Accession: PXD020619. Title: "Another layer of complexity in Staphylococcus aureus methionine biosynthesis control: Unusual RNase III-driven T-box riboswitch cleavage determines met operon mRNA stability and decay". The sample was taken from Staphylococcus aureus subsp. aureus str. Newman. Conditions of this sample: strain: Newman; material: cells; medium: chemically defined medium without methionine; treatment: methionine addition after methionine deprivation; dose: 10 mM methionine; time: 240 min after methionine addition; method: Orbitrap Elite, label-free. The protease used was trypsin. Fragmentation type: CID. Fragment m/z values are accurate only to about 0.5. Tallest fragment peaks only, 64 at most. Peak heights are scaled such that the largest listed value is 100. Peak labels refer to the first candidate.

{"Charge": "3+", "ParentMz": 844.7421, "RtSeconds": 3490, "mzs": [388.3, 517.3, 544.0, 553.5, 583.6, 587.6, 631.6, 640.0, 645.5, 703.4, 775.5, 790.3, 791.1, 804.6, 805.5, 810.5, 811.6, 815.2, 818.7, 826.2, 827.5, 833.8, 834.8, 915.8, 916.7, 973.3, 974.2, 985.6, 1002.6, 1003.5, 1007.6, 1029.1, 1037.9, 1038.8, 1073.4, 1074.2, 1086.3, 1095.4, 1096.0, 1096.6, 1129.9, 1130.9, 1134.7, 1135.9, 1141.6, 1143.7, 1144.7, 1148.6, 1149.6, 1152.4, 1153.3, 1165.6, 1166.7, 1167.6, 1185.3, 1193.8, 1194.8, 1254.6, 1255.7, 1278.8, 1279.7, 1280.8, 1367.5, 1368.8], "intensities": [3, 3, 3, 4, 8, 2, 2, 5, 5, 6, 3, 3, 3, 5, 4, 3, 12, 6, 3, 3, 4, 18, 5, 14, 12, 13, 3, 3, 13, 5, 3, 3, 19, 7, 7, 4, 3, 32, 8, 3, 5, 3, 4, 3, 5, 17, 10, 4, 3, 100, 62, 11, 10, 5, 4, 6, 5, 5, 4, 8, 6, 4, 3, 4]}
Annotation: 388.3 -> y3 | 517.3 -> y4 | 640.0 -> y10++ | 645.5 -> y5 | 703.4 -> b6 | 833.8 -> y14++ | 915.8 -> y15++ | 973.3 -> y16++ | 1002.6 -> y8 | 1003.5 -> y8 isotope | 1037.9 -> y17++ | 1095.4 -> y18++ | 1141.6 -> b10 | 1148.6 -> y9-NH3 | 1149.6 -> y9-NH3 isotope | 1152.4 -> y19++ | 1165.6 -> y9 | 1166.7 -> y9 isotope | 1193.8 -> b20++ | 1254.6 -> b11 | 1255.7 -> b11 isotope | 1278.8 -> y10 | 1279.7 -> y10 isotope | 1367.5 -> b12
Interpretation: TKNDEDYSSTILYNNEKELQK, probability 0.99
PTMs: none
Bonds covered: 14 of 20
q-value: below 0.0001
Neutral mass: 2531.204 Da
Stretches of unproven order: T1-K2, S8-T10, N14-E16, L19-Q20